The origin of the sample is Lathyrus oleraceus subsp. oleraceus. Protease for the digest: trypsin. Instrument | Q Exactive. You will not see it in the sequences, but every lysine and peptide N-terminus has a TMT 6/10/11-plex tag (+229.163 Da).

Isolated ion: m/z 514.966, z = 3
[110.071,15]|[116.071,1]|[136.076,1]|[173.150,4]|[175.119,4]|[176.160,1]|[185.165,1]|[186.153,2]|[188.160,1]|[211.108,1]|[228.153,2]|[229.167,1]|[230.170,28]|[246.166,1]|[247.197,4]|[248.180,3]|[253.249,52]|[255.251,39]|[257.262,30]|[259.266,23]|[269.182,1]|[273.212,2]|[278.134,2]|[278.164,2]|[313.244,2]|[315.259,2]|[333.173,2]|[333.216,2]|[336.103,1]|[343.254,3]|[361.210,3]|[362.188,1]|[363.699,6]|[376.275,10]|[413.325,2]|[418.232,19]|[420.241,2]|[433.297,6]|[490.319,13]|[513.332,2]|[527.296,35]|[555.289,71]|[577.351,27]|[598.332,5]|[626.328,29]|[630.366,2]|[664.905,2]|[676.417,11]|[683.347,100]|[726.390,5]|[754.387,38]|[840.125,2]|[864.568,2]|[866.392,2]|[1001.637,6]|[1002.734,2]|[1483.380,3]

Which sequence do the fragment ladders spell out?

The neutral mass is 1541.876 Da for the 3+ precursor at m/z 514.966.

Start at 19.018 (water plus a proton) and follow the y series from the C-terminus:
y1 376.275: +357.257 = K(+229.16)
y2 433.297: +57.022 = G
y3 490.319: +57.022 = G
y4 577.351: +87.032 = S
y5 676.417: +99.066 = V
From the last y ion to the whole peptide (MH+): 866.47 = an unassigned stretch

For the b series, read from the N-terminus and start from a proton (1.007):
b1 361.210: +360.203 = M with the terminal +229.16
b2 418.232: +57.022 = G
b3 555.289: +137.057 = H
b4 626.328: +71.039 = A
b5 683.347: +57.019 = G
b6 754.387: +71.040 = A

b 754.387 plus y 676.417 differs from the neutral mass plus two protons by 113.09 = L/I

Match: MGHAGAIVSGGK, calculated mass 1541.875 Da. Caveat: nothing in these steps tells L from I.

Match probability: 0.99
Explained peaks: 110.071 imm. H; 230.170 whole tag; 333.173 b5-18^2; 333.216 a1; 361.210 b1; 376.275 y1; 418.232 b2; 433.297 y2; 490.319 y3; 555.289 b3; 577.351 y4; 598.332 a4; 626.328 b4; 676.417 y5; 683.347 b5; 726.390 a6; 754.387 b6